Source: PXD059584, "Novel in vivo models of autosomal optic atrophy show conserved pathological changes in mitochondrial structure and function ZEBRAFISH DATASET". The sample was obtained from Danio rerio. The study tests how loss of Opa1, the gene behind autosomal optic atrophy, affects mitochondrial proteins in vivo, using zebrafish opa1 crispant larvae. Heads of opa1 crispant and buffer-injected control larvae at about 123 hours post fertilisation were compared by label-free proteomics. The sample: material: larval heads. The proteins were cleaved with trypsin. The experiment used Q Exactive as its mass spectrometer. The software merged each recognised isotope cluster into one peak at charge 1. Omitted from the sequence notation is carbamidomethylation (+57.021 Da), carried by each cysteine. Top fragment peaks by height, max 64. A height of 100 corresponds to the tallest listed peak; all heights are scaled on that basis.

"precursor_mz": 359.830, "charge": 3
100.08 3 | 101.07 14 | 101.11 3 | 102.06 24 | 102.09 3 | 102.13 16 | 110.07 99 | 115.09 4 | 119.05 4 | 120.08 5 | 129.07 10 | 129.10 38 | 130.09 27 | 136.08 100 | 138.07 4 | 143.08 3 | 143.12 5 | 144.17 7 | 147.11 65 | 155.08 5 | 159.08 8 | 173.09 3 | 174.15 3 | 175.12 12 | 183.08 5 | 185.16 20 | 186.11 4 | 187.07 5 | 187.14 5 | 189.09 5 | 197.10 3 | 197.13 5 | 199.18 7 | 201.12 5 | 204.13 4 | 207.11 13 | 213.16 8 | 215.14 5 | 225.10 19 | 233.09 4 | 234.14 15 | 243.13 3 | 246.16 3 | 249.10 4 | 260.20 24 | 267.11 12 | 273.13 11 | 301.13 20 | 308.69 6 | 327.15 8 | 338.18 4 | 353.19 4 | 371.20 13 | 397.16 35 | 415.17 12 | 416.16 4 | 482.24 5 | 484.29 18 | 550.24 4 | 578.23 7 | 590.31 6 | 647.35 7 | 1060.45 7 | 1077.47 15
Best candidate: HYNYEHSK (prob. 99%)
Calculated monoisotopic mass: 1076.4676 Da; Taxon: Danio rerio
Peak identities:
136.08,imm(Y)
110.07,imm(H)
147.11,y1
129.10,y1-H2O
397.16,b3-H2O
130.09,y1-NH3
102.06,imm(E)
301.13,b2
225.10,int. HS
234.14,y2
1077.47,precursor
371.20,y3
415.17,b3
267.11,int. EH
273.13,a2
578.23,b4
482.24,y4-H2O
249.10,int. EH-H2O
186.11,y3++
353.19,y3-H2O
550.24,a4
197.10,int. HS-CO
101.11,imm(K)